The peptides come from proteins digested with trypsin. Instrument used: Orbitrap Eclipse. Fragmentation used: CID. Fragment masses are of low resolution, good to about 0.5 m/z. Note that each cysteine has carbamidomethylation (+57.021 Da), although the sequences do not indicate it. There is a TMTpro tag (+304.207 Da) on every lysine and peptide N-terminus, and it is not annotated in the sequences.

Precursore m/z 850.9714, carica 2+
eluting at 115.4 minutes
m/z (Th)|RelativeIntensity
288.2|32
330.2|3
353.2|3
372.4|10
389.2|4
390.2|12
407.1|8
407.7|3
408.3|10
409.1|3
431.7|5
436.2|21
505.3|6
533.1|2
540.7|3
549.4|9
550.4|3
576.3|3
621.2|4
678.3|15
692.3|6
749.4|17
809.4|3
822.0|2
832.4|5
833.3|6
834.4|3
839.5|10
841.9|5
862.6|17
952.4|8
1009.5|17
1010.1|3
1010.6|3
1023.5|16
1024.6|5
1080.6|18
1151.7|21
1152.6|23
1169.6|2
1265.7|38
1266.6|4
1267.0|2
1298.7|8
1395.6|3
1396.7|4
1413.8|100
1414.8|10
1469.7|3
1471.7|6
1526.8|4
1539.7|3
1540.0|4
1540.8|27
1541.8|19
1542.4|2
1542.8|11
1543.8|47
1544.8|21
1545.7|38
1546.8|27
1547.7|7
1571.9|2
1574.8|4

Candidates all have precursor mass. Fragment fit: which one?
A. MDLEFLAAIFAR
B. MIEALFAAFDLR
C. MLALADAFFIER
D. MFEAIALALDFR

B.

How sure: secure, 99%
Explained peaks: 288.2 y2, 408.3 a1, 436.2 b1, 549.4 b2, 550.4 b2 13C, 621.2 y5, 678.3 b3, 692.3 y6, 749.4 b4, 839.5 y7, 841.9 parent-H2O++, 862.6 b5, 952.4 y8, 1009.5 b6, 1023.5 y9, 1024.6 y9 13C, 1080.6 b7, 1151.7 b8, 1152.6 y10, 1265.7 y11, 1266.6 y11 13C, 1298.7 b9, 1396.7 b10-NH3, 1413.8 b10, 1414.8 b10 13C, 1526.8 b11